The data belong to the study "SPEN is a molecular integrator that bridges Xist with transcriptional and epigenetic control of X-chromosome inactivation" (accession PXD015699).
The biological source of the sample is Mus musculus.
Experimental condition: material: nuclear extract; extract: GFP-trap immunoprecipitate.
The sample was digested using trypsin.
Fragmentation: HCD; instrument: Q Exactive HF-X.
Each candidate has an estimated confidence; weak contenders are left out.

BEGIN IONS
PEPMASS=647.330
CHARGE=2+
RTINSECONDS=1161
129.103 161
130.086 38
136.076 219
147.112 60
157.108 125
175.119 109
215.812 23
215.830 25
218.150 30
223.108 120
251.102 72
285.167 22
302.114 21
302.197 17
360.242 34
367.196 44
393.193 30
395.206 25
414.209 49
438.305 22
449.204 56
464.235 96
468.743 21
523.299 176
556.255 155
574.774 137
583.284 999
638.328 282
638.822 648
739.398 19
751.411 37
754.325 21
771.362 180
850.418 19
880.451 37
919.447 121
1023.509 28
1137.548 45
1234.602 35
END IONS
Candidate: RQEELDRGYK - 99%
Mods: none; Elemental formula: C54H88N18O19; Calculated mass: 1292.6473 Da; Bond coverage: 8 of 9; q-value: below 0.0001; Stretches of unproven order: G8-Y9
Explained peaks: y1 at 147.11; y3 at 367.20; y4 at 523.30; y5 at 638.33; y6 at 751.41; y7 at 880.45; y9 at 1137.55; b2 at 285.17; b3 at 414.21; b6 at 771.36; b7^2 at 464.24; y1-H2O at 129.10; y1-NH3 at 130.09; precursor-NH3^2 at 638.82; immonium Y at 136.08